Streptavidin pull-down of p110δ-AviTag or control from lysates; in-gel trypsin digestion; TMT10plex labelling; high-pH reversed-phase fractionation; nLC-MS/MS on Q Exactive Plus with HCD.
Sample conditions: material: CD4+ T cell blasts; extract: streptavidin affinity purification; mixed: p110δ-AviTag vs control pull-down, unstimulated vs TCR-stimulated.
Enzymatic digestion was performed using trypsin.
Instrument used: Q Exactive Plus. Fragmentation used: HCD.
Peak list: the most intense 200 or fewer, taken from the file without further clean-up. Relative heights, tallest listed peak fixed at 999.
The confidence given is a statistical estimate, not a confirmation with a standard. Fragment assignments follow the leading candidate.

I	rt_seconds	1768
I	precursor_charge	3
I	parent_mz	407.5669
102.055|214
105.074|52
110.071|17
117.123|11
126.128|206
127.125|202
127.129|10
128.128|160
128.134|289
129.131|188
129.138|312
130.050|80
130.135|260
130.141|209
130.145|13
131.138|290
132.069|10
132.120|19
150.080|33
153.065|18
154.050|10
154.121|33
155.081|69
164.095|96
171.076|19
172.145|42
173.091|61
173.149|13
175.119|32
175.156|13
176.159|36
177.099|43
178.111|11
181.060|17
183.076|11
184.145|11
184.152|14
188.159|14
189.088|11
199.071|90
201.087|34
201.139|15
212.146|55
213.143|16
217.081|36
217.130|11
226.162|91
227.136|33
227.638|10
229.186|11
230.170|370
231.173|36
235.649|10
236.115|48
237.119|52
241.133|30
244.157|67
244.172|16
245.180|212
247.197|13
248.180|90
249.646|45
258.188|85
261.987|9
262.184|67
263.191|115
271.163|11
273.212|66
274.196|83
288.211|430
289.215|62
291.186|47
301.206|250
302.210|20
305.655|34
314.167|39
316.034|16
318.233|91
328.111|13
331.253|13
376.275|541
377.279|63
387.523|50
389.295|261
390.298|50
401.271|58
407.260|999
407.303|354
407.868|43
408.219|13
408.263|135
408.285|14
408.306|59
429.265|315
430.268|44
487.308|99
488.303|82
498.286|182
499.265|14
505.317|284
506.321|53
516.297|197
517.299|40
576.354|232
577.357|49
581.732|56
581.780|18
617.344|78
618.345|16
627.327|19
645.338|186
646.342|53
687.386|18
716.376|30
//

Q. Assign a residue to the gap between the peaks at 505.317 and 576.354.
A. The difference is 71.037, which corresponds to alanine (A), residue mass 71.037.

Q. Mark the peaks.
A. y1 +K(+229.16) 376.275, y2 +E 505.317, y3 +A 576.354, b1 +(+229.16)-A 301.206, b2 +Q 429.265, b3 +S 516.297, b4 +E 645.338, b5 +A 716.376, y2-H2O 487.308, y2-H2O 2+ 244.157, y4-H2O 687.386, b3-H2O 498.286, b3-NH3 499.265, b4-H2O 627.327, a1 273.212, a2 401.271, a3 488.303, a4 617.344, int EA-CO 173.091, int EA-H2O 183.076, int SE-CO 189.088, int SE-H2O 199.071, int EA 201.087, int SE 217.081, immonium E 102.055, intact tag 230.170, tag reporter 126.128, tag reporter 127.125, tag reporter 127.129, tag reporter 128.128, tag reporter 128.134, tag reporter 129.131, tag reporter 129.138, tag reporter 130.135, tag reporter 130.141, tag reporter 130.145, tag reporter 131.138, intact tag isotope 231.173, b1 isotope 302.210, y1 isotope 377.279, b2 isotope 430.268, y2 isotope 506.321, b3 isotope 517.299, y3 isotope 577.357, a4 isotope 618.345, b4 isotope 646.342

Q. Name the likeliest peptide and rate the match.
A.
1. (+229.16)-AQSEAEK(+229.16) 0.99

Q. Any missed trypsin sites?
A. None.

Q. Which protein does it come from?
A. Zinc finger CCCH domain-containing protein 15 (Zc3h15, Q3TIV5), residues 61 to 67; the same sequence is also encoded elsewhere (other genes: 1).

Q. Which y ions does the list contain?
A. y1, y2 and y3.